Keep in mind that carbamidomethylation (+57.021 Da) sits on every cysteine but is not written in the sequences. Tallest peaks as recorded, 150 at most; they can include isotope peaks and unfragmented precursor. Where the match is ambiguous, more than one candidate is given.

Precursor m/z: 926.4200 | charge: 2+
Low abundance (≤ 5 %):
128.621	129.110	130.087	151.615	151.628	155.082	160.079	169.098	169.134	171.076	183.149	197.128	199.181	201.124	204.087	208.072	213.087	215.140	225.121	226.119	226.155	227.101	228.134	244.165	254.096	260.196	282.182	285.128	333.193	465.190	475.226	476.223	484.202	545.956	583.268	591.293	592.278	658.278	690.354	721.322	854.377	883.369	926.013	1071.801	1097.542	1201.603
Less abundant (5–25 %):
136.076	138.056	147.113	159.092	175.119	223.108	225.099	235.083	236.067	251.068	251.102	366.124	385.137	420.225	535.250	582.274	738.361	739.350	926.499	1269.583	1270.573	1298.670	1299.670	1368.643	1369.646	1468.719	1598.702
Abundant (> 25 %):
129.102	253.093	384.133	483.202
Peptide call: DHMVVSSELDFGN[+0.9840]SWK, 0.99
Modified residues: deamidation on N13 | Chemical formula: C81H118N20O28S | Error: +5.9 ppm | From protein: Mucin-2 (MUC2, Q02817) | Position in protein: 1007-1022 | Precursor neutral mass: 1850.825 Da | Order not shown by the fragments: D1-H2, S6-L9
Assigned peaks: 129.10 = y1-H2O; 130.09 = y1-NH3; 147.11 = y1; 159.09 = Imm-W; 225.10 = a2; 235.08 = b2-H2O; 253.09 = b2; 254.10 = b2 13C; 333.19 = y2; 366.12 = b3-H2O; 384.13 = b3; 385.14 = b3 13C; 420.23 = y3; 465.19 = b4-H2O; 475.23 = y8-H2O++; 483.20 = b4; 484.20 = b4 13C; 535.25 = y4; 582.27 = b5; 583.27 = y10-H2O++; 592.28 = y5; 721.32 = y6-H2O; 739.35 = y6; 854.38 = y7; 1270.57 = y11; 1369.65 = y12; 1468.72 = y13

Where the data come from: Sample origin: Homo sapiens. Recorded for this sample: material: colon mucosa biopsy (sigmoid); clinical group: ulcerative colitis (non-inflamed tissue); method: nanoLC C18, Q Exactive Plus, positive DDA, label-free. Digest: trypsin. Fragmentation type: HCD.